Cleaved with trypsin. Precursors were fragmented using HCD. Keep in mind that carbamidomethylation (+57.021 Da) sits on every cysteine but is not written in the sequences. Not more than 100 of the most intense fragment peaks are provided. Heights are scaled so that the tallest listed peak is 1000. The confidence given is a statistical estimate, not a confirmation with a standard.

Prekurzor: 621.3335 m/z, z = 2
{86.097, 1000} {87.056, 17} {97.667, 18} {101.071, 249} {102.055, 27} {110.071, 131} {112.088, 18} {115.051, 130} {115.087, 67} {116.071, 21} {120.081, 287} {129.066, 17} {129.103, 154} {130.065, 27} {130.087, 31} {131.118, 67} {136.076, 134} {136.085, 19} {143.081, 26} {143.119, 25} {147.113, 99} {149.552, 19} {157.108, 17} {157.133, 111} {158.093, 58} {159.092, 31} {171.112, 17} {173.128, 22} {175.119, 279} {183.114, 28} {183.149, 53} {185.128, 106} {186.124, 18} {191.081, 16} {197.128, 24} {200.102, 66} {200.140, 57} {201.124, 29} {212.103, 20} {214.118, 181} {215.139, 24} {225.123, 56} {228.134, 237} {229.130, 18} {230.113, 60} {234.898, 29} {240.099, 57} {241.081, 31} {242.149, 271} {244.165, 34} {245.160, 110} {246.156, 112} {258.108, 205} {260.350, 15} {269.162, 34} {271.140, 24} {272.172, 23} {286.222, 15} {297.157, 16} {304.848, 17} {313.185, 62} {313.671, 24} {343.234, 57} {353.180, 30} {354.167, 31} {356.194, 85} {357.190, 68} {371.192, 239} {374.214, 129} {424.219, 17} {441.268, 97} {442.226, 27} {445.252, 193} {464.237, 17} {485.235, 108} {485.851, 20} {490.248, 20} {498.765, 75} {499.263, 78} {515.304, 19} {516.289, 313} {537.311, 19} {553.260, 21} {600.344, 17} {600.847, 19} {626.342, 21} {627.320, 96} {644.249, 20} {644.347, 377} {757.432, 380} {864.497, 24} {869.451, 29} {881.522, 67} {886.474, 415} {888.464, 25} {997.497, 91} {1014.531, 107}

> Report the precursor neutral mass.
Computed: 1240.652 Da. Method: (m/z − 1.00728) × 2.

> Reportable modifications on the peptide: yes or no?
Yes (carbamylation on the N-terminus).

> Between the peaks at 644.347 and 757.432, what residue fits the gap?
Observed 113.085, residue mass 113.084, matched to leucine or isoleucine (L/I).

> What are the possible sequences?
[+43.0058]-ALQELQAAQAR
Chance of being right: 99%

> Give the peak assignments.
immonium L/I	86.097
a1	87.056
immonium Q	101.071
immonium E	102.055
immonium R-NH3	112.088
b1	115.051
int AA-CO	115.087
int AA	143.081
y1-H2O	157.108
y1-NH3	158.093
y1	175.119
int QA	200.102
a2	200.140
b2	228.134
y2-NH3	229.130
int QE-CO	230.113
int QE-H2O	240.099
int LQ	242.149
y2	246.156
int QE	258.108
int QAA	271.140
int LQA	313.185
int LQE-H2O	353.180
b3	356.194
y3-NH3	357.190
int LQE	371.192
y3	374.214
int ELQA	442.226
y4	445.252
b4	485.235
y9-H2O(2+)	498.765
y5-NH3	499.263
y5	516.289
y6-NH3	627.320
y6	644.347
y7	757.432
y8-NH3	869.451
y8	886.474
y9-NH3	997.497
y9	1014.531

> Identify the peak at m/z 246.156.
It is y2 at m/z 246.156: the last 2 residues (AR), charge 1+.

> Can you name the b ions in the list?
b1, b2, b3 and b4.